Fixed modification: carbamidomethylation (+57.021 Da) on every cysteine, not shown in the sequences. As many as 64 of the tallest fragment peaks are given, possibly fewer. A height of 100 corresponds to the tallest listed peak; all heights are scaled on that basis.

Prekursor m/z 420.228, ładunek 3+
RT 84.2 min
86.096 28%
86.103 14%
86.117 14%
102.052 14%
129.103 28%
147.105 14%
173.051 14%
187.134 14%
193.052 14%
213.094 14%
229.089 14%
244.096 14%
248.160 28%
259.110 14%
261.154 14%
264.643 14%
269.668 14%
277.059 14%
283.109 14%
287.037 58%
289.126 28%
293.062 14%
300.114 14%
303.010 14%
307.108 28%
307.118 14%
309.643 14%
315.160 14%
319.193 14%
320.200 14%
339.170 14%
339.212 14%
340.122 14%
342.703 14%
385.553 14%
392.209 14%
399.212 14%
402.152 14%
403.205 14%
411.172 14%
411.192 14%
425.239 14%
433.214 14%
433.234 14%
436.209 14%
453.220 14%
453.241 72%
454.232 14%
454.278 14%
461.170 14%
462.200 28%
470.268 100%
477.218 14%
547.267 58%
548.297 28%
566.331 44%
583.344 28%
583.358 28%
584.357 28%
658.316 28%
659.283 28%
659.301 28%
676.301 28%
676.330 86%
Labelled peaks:
y2: 248.160
y3: 319.193
y4: 433.234
y5: 547.267
y6: 676.330
b4: 470.268
b5: 583.358
y1-18: 129.103
y6-18: 658.316
y6-17: 659.301
b3-17: 339.212
b4-17: 453.241
b5-17: 566.331
imm L/I: 86.096
imm E: 102.052
Candidates: {"KLNNLENNATK": 0.99}
Share of listed intensity explained: 41% | Bond coverage: 6 of 10 | Observed mass: 1257.662 Da

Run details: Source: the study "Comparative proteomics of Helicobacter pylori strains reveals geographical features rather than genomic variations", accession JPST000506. Sample details: organism: Helicobacter pylori. Digestion: trypsin.